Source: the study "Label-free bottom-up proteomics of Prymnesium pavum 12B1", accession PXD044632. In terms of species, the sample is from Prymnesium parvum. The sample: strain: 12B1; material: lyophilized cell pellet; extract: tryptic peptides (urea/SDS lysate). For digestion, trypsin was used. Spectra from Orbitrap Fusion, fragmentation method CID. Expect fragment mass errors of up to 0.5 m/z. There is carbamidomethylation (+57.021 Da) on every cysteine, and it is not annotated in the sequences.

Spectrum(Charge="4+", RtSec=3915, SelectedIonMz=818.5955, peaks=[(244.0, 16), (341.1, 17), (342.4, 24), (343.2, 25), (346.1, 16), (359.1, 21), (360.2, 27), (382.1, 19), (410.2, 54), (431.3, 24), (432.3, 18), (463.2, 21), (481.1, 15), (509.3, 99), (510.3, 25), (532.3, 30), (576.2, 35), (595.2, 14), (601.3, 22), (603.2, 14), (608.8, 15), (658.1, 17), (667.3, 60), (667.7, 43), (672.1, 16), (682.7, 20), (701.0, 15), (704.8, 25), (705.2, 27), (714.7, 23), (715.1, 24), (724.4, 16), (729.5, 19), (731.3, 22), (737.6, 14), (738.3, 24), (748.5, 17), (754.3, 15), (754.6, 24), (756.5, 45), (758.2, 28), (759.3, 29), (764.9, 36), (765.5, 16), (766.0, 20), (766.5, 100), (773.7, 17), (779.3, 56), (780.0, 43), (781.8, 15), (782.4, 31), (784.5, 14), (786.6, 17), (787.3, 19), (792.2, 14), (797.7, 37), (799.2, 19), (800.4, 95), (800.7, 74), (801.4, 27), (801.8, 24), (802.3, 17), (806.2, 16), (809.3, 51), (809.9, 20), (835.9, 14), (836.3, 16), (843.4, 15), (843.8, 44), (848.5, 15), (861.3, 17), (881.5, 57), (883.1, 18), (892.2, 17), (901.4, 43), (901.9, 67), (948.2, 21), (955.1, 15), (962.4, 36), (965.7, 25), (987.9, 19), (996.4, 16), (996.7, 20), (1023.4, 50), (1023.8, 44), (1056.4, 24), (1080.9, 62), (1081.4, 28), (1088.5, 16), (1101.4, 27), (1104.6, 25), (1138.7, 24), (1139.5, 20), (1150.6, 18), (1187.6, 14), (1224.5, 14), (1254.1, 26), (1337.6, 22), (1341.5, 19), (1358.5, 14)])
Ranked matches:
  GPVGVVSAVDDDDDEDEEDEEEEEPQKPAK (0.99)
Modified residues: none
Chemical formula: C133H203N33O63
Theoretical neutral mass: 3270.3695 Da
Error: -5.1 ppm
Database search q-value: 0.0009
Protein: Uncharacterized protein (AB1Y20_017136, A0AB34IBT8)
Protein's organism: Prymnesium parvum
Measured neutral mass: 3270.353 Da
Identified fragments: 410.2 is b(5); 509.3 is b(6); 510.3 is b(6) isotope; 667.3 is b(8); 748.5 is b(9)-H2O; 766.5 is b(9); 797.7 is y(7) or y(20)(3+); 881.5 is b(10); 901.4 is y(15)(2+); 996.4 is b(11); 1023.4 is y(17)(2+); 1080.9 is y(18)(2+); 1138.7 is y(19)(2+); 1341.5 is b(14)